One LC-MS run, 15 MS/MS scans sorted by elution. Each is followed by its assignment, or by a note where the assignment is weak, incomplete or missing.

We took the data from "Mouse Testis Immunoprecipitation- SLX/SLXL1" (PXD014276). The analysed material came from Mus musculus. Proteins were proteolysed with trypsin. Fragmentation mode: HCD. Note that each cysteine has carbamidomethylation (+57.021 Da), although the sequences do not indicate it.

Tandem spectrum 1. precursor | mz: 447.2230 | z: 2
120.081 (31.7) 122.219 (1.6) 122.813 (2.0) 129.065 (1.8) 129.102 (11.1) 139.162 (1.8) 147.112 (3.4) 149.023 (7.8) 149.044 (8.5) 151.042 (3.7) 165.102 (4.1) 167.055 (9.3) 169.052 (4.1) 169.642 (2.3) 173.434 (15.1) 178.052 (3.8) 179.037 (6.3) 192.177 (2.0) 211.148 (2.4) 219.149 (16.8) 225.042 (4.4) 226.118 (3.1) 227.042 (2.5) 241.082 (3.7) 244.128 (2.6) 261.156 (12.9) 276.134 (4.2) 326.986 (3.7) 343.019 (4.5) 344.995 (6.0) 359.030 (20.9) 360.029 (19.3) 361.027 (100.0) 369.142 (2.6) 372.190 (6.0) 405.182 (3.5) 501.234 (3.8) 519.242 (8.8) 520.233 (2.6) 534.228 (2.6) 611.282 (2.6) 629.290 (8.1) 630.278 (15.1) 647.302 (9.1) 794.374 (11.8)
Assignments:
* 147.112 = y1+ +K
* 261.156 = y2+ +N
* 519.242 = y4+ +EE
* 647.302 = y5+ +Q
* 794.374 = y6+ +F
* 129.102 = y1-H2O+
* 244.128 = y2-NH3+
* 372.190 = y3-H2O+
* 501.234 = y4-H2O+
* 629.290 = y5-H2O+
* 630.278 = y5-NH3+
* 219.149 = a2+
* 120.081 = Imm-F
Leading candidate: VFQEENK 99%

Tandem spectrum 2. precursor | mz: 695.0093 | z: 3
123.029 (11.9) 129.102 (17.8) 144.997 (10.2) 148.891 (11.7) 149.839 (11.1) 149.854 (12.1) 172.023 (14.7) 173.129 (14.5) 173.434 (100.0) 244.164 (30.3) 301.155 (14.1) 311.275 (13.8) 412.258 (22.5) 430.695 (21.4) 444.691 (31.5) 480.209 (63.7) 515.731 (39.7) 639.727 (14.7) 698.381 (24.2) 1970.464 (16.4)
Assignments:
* 244.164 = y2+ +PK
* 412.258 = y4+ +PA
* 698.381 = y7+ +SQA
* 444.691 = b8++
* 480.209 = b9++ +A
* 515.731 = b10++ +A
* 129.102 = y1-H2O+
Leading candidate: [Gln->pyro-Glu]-QSPFHGNHAAINQSQAPAPK 90%

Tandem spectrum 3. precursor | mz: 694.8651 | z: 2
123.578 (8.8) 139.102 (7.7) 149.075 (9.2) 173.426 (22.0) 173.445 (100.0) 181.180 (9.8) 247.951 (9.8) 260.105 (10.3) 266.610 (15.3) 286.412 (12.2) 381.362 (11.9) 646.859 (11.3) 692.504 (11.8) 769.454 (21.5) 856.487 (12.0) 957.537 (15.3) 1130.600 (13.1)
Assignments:
* 769.454 = y7+
* 856.487 = y8+ +S
* 957.537 = y9+ +T
* 260.105 = b2+ +MQ
Leading candidate: MQATTSPTSPVIR 90%

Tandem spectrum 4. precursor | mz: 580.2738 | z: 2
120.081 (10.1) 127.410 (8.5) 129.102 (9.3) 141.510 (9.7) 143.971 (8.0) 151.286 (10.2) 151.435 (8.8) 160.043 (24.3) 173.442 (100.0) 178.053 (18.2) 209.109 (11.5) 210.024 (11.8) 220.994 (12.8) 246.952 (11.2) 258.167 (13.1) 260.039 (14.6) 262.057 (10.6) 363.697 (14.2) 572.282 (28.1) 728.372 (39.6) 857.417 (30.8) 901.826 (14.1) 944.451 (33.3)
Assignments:
* 572.282 = y4+
* 728.372 = y6+ +GV
* 857.417 = y7+ +E
* 944.451 = y8+ +S
* 120.081 = Imm-F
Leading candidate: NTSEGVSYFR 90%

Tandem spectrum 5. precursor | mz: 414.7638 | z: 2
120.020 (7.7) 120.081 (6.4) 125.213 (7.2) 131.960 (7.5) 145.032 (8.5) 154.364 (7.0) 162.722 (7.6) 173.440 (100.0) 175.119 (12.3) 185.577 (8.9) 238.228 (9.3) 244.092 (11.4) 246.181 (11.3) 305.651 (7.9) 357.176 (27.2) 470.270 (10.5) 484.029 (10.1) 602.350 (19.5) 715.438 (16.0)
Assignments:
* 246.181 = y2+ +VK
* 602.350 = y5+ +ENL
* 715.438 = y6+ +I
* 470.270 = b4+
Leading candidate: IIENLVK 95%

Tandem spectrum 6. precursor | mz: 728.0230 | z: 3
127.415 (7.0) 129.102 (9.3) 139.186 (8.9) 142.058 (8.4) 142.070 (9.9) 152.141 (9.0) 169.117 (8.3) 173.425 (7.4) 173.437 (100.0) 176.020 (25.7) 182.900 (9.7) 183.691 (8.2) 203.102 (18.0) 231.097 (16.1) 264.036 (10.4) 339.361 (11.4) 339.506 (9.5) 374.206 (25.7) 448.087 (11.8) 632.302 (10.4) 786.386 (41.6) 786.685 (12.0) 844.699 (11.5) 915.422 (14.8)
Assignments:
* 632.302 = y6+
* 786.386 = y8+ +GP
* 915.422 = y9+ +E
* 231.097 = b2+ +TE
* 203.102 = a2+
Leading candidate: TEEIKTPEPLEEGPAEEAGR 60%

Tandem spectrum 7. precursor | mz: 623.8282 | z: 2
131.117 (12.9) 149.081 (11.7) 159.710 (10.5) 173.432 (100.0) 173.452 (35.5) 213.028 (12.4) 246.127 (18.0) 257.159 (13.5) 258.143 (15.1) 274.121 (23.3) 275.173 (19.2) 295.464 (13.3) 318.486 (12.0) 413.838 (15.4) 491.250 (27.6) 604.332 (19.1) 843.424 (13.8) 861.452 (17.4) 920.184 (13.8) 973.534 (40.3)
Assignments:
* 275.173 = y2+ +QK
* 491.250 = y4+ +TD
* 604.332 = y5+ +I
* 973.534 = y8+ +LQQ
* 274.121 = b2+ +LC
* 258.143 = y2-NH3+
* 843.424 = y7-NH3+
* 246.127 = a2+
Leading candidate: LCLQQITDQK 90%

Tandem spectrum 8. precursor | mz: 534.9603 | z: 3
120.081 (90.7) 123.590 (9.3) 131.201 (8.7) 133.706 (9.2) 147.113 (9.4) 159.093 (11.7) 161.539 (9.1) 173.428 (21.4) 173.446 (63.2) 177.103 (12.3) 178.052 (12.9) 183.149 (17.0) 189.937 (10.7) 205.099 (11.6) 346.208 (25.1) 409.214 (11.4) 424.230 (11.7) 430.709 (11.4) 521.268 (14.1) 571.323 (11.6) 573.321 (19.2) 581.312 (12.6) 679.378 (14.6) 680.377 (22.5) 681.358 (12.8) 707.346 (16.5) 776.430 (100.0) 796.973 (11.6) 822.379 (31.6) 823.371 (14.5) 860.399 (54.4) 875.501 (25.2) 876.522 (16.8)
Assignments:
* 147.113 = y1+ +K
* 346.208 = y3+ +AQ
* 679.378 = y6+ +YGI
* 776.430 = y7+ +P
* 875.501 = y8+ +V
* 205.099 = b2+ +FG
* 177.103 = a2+
* 120.081 = Imm-F
Leading candidate: FGTITAHVPYGIAQK 90%

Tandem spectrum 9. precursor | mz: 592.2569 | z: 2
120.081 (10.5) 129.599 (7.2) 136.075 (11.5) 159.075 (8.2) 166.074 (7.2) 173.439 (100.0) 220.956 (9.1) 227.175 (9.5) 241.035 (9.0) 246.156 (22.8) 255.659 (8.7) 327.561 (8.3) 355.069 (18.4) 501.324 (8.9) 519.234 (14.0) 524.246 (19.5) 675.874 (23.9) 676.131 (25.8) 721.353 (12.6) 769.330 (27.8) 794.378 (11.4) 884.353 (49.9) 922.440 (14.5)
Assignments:
* 246.156 = y2+ +AR
* 524.246 = y4+ +YD
* 769.330 = y6+ +NM
* 884.353 = y7+ +D
* 159.075 = a2+
* 136.075 = Imm-Y
Leading candidate: DALDNMYDAR 90%

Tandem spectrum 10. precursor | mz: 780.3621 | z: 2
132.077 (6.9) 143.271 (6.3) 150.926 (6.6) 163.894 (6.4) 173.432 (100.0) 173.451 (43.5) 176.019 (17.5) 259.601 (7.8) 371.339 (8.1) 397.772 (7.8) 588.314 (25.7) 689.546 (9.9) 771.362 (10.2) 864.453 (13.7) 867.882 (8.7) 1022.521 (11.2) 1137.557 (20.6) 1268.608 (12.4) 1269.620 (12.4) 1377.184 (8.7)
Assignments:
* 588.314 = y5+
* 864.453 = y7+ +YL
* 1022.521 = y9+ +SA
* 1137.557 = y10+ +D
* 1268.608 = y11+ +M
* 771.362 = parent-H2O++
* 1269.620 = y11+ M+1
Leading candidate: QYMDSAYLPQTSR 90%

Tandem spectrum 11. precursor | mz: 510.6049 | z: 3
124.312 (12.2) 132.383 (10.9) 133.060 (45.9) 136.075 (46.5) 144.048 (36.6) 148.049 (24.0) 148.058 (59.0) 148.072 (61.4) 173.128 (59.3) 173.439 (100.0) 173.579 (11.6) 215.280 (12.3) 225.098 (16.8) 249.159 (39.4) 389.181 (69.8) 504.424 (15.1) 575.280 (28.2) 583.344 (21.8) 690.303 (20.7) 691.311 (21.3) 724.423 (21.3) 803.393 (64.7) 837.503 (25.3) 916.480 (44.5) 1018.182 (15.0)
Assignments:
* 575.280 = y5+
* 690.303 = y6+ +D
* 803.393 = y7+ +L
* 916.480 = y8+ +L
* 249.159 = a2+
* 136.075 = Imm-Y
Leading candidate: LYLSHLLDEAAER 90%

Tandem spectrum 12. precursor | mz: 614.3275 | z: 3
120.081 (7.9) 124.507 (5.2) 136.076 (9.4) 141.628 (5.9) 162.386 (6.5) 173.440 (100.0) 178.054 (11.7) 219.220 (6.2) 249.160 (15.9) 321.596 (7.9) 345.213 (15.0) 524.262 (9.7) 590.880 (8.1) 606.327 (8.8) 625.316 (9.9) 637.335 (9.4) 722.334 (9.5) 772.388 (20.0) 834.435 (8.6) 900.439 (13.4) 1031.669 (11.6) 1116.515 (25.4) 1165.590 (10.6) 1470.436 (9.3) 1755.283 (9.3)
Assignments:
* 345.213 = y3+ +PTK
* 606.327 = y5+ +NF
* 834.435 = y7+ +LD
* 1165.590 = y10+ +VTM
* 120.081 = Imm-F
Leading candidate: AALPSHVVTMLDNFPTK 90%

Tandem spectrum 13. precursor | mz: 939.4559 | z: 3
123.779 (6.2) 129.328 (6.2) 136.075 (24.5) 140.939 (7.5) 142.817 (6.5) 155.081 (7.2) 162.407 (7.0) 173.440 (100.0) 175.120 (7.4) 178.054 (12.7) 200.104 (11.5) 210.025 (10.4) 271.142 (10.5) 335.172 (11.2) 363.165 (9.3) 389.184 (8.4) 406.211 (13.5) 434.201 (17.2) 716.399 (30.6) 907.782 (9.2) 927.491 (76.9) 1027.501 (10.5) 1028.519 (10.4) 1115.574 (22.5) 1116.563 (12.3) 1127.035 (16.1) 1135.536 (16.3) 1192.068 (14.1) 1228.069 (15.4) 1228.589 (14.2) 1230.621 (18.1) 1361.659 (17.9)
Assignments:
* 175.120 = y1+ +R
* 716.399 = y6+
* 927.491 = y8+ +PN
* 1028.519 = y9+ +T
* 1115.574 = y10+ +S
* 1361.659 = y12+ +MD
* 1027.501 = y18++
* 1135.536 = y20++ +SE
* 1192.068 = y21++ +L
* 200.104 = b3+ +AGA
* 363.165 = b4+ +Y
* 434.201 = b5+ +A
* 1127.035 = y20-NH3++
* 335.172 = a4+
* 406.211 = a5+
* 136.075 = Imm-Y
Leading candidate: AGAYALSELNNHTLMDSTPNPTETLR 90%

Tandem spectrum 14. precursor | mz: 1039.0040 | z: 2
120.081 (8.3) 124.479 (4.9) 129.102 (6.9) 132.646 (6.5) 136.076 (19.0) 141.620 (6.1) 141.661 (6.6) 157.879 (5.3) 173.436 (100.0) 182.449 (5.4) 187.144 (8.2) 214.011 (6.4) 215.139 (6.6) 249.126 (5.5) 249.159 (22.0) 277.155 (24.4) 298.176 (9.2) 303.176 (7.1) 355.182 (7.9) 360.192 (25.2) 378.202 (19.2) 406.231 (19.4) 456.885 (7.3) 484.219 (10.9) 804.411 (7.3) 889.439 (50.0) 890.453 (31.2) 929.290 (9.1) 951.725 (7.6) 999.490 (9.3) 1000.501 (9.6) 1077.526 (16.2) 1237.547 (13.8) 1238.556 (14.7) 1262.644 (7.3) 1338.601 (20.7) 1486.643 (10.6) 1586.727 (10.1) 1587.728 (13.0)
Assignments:
* 406.231 = y4+
* 889.439 = y8+
* 1077.526 = y10+ +ST
* 1237.547 = y11+ +C
* 1338.601 = y12+ +T
* 1586.727 = y14+ +TF
* 277.155 = b2+ +YL
* 378.202 = b3+ +T
* 1000.501 = b8+
* 129.102 = y1-H2O+
* 360.192 = b3-H2O+
* 249.159 = a2+
* 187.144 = internal LT-CO
* 215.139 = internal LT
* 249.126 = internal TF
* 484.219 = internal PWAE
* 120.081 = Imm-F
* 136.076 = Imm-Y
* 1238.556 = y11+ M+1
* 1587.728 = y14+ M+1
Leading candidate: YLTLTFTCSTPWAESATK 90%

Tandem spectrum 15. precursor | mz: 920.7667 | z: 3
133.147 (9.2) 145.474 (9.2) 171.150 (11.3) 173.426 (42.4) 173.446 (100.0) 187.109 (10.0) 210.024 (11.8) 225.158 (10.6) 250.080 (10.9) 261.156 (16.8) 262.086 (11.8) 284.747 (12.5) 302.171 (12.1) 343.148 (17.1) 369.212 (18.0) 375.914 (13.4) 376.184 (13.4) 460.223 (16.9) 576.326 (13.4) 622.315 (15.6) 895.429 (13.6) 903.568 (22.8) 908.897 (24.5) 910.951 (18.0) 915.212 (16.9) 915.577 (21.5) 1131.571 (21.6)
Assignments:
* 261.156 = y2+ +NK
* 376.184 = y3+ +D
* 622.315 = y5+ +FV
* 895.429 = y7+ +SW
* 1131.571 = y9+ +HV
* 460.223 = b4+
* 343.148 = b3-H2O+
Leading candidate: VTCVVVDVSEDDPDVHVSWFVDNK 90%